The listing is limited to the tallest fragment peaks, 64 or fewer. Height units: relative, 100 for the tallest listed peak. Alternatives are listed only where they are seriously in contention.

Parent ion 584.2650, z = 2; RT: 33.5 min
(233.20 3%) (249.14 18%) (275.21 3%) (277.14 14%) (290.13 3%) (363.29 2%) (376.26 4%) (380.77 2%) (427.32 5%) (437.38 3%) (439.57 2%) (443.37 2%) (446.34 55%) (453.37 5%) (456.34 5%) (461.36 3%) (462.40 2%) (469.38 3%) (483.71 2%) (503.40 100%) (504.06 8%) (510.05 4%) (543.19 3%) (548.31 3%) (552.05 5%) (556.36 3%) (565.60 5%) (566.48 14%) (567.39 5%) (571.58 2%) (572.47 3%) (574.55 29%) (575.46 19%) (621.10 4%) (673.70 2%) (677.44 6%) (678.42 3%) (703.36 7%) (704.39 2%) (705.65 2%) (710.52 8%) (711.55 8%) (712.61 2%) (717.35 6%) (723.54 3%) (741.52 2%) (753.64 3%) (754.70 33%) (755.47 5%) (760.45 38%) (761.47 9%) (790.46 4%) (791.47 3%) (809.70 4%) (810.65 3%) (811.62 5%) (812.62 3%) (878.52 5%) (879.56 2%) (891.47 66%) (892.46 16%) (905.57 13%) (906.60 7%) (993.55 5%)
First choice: YLMGEFHDR 0.99
Modifications: none | Molecular formula: C52H74N14O15S | Calculated monoisotopic mass: 1166.5179 Da | Mass error: -2.1 ppm | Explained intensity: 40% | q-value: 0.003 | Order taken from the database: Y1-L2, E5-F6
Peak identities: 891.47 (y7); 446.34 (y7(2+)); 760.45 (y6); 249.14 (a2); 892.46 (y7 iso1); 277.14 (b2); 761.47 (y6 iso1); 703.36 (y5); 427.32 (y3); 993.55 (b8); 878.52 (b7); 556.36 (y4-H2O); 380.77 (y6(2+)); 879.56 (b7 iso1); 704.39 (y5 iso1); 741.52 (b6)

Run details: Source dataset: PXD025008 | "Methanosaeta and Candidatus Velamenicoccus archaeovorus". Cleavage enzyme: trypsin. Fragmentation by CID; spectra measured on LTQ Orbitrap Velos. MS2 resolution: low (0.5 m/z tolerance).